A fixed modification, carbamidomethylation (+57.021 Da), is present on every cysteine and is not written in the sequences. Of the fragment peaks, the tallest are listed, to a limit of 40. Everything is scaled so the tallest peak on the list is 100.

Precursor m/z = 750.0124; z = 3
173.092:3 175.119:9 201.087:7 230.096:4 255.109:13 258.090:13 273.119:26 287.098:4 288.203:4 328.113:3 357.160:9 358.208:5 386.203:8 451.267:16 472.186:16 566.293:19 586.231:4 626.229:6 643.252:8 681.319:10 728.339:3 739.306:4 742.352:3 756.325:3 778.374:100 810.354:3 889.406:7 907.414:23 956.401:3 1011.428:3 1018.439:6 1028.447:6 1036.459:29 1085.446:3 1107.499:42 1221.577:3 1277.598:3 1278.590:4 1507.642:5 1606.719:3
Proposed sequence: GSQLPCVDNGLAEEPDDYLR (secure, 99%)
Modified residues: only the fixed ones | Elemental formula: C94H146N26O36S | Matched intensity: 91% | Cleavages seen: 14 of 19 | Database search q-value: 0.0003 | From protein: SSD domain-containing protein (SMACR_00676, A0A8S8ZV52) | Organism: Sordaria macrospora
Peak assignments:
173.09  internal AE-CO
175.12  y1+
201.09  internal AE
230.10  internal PC-CO
255.11  b3-H2O+
258.09  internal PC
273.12  b3+
287.10  internal DNG
288.20  y2+
328.11  internal PDD
357.16  internal PCV
358.21  a4+
386.20  b4+
451.27  y3+
472.19  internal PCVD
566.29  y4+
586.23  internal PCVDN
643.25  internal PCVDNG
681.32  y5+
742.35  b7+
778.37  y6+
889.41  y7-H2O+
907.41  y7+
1011.43  b10-NH3+
1018.44  y8-H2O+
1028.45  b10+
1036.46  y8+
1107.50  y9+
1277.60  y11+

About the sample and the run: Derived from Sordaria macrospora. The sample: strain: R19027 (wild type); genotype: wild type; genome: PRJNA391581; material: mycelium; time: 7 days; medium: BMM liquid medium; method: trypsin digestion, pH 8. The proteins underwent trypsin digestion.